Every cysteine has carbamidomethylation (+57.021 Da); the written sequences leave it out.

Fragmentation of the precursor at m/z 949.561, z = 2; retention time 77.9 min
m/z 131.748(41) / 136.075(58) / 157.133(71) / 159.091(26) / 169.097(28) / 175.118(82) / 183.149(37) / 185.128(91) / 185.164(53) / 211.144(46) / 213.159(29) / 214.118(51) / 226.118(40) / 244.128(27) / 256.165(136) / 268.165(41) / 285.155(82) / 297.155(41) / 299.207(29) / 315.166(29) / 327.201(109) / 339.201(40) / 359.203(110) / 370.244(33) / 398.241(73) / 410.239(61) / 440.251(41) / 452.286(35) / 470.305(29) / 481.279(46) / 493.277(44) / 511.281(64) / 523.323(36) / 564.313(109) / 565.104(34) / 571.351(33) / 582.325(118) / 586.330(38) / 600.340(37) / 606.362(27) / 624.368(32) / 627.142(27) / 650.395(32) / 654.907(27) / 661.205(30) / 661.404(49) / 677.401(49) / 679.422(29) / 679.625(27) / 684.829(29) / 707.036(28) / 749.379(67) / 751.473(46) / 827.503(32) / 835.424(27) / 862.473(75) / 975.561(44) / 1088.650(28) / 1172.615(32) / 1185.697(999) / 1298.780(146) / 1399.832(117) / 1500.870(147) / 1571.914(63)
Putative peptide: AIAAATTLPIILYNIPSR, almost certain
PTMs: none
Molecular formula: C88H148N22O24
Theoretical neutral mass: 1897.1037 Da
Share of listed intensity explained: 66%
Cleavages seen: 13 of 17
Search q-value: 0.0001
Protein match: 4-hydroxy-tetrahydrodipicolinate synthase (dapA, Q2RJK7)
Measured neutral mass: 1897.107 Da
Marked peaks: 136.08 immonium Y, 157.13 a2, 175.12 y1, 183.15 int. LP-CO, 185.13 b2, 211.14 int. LP, 214.12 int. AAA, 226.12 int. AAT-H2O, 244.13 int. AAT, 256.17 b3, 299.21 a4, 315.17 int. AAAT, 327.20 b4, 359.20 y3, 370.24 a5, 398.24 b5, 481.28 b6-H2O, 582.33 b7-H2O, 586.33 y5, 600.34 b7, 862.47 y7, 975.56 y8, 1088.65 y9, 1185.70 y10, 1298.78 y11, 1399.83 y12, 1500.87 y13, 1571.91 y14

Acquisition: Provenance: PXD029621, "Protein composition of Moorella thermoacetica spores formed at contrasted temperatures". Organism of origin: Moorella thermoacetica ATCC 39073. Sample conditions: strain: ATCC 39073; material: spores; treatment: sporulation at 55 °C; medium: meat liver agar; extract: total spore protein extract. The protease here was trypsin. Mass spectrometer: Exactive Plus. Fragmentation method: HCD.